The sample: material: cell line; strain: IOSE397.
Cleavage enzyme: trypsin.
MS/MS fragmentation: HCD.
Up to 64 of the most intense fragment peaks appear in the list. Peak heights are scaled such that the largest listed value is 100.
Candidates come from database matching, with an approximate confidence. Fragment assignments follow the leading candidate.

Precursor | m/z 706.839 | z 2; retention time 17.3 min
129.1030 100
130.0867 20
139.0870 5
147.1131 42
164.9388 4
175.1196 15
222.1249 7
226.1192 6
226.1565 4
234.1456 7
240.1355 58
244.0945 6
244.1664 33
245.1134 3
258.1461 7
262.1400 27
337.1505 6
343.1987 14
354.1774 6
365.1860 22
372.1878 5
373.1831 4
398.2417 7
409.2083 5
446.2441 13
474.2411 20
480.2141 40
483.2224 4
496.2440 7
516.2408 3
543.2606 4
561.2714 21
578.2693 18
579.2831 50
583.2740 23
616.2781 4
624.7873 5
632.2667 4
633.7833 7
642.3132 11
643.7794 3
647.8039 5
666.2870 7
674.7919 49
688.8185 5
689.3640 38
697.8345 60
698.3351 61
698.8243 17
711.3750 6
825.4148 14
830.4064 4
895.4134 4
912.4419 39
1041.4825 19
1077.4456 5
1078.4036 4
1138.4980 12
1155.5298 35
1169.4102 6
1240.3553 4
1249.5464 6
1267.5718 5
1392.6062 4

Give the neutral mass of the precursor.
1411.663 Da, which is the difference m/z − 1.00728 multiplied by 2.

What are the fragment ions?
y1-H2O = 129.10 | y1-NH3 = 130.09 | y1 = 147.11 | b2-H2O = 240.14 | NE internal = 244.09 | y2-NH3 = 245.11 | b2 = 258.15 | y2 = 262.14 | b3-H2O = 354.18 | b3 = 372.19 | y3 = 409.21 | b4-H2O = 483.22 | y4 = 496.24 | y10++ = 578.27 | y5 = 583.27 | b11-H2O++ = 624.79 | b11++ = 633.78 | y11++ = 642.31 | precursor-H2O++ = 697.83 | precursor-NH3++ = 698.34 | y6 = 711.38 | y7 = 825.41 | b7 = 830.41 | y8-NH3 = 895.41 | y8 = 912.44 | y9 = 1041.48 | y10-NH3 = 1138.50 | y10 = 1155.53 | b11-NH3 = 1249.55

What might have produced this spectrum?
EKNESNKSSFDK
Match probability: 0.99

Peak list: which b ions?
b2, b3, b7 and b11.

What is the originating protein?
FACT complex subunit SPT16 (SUPT16H, Q9Y5B9), residues 109 to 120.